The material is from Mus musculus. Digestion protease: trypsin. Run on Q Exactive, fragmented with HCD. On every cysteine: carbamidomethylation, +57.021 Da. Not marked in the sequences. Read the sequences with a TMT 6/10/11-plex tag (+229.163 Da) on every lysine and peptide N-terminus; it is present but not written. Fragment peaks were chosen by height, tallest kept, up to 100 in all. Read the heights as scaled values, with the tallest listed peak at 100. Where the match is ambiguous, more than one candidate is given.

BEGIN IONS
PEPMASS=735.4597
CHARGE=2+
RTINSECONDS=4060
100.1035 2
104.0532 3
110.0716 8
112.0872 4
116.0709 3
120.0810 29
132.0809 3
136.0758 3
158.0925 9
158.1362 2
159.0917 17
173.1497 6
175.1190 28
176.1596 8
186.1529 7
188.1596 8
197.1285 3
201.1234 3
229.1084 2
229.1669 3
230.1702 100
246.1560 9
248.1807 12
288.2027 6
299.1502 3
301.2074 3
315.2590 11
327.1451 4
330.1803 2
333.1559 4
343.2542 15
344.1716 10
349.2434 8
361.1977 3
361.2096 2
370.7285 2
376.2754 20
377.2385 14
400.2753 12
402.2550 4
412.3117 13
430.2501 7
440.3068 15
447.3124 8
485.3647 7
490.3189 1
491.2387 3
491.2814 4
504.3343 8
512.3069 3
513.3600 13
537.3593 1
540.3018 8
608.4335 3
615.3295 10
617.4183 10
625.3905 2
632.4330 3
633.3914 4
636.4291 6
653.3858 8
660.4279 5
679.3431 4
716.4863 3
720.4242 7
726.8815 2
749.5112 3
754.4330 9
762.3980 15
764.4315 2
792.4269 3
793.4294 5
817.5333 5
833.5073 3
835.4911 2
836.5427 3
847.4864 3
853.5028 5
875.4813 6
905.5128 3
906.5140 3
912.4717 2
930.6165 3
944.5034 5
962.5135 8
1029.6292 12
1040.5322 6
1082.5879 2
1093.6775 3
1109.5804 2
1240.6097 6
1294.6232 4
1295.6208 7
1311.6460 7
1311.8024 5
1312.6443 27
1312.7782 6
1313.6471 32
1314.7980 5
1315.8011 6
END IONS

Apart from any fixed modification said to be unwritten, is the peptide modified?
No, there is none to report.

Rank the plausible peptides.
FYLTVLQK (confidence 0.99)

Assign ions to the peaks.
  120.0810 imm. F
  136.0758 imm. Y
  230.1702 cleaved tag
  349.2434 a1
  376.2754 y1
  377.2385 b1
  504.3343 y2
  512.3069 a2
  540.3018 b2
  617.4183 y3
  625.3905 a3
  653.3858 b3
  716.4863 y4
  754.4330 b4
  817.5333 y5
  835.4911 b5-H2O
  853.5028 b5
  930.6165 y6
  1093.6775 y7

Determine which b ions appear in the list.
b1, b2, b3, b4 and b5.

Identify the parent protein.
Xanthine dehydrogenase/oxidase (Xdh, Q00519), residues 521 to 528.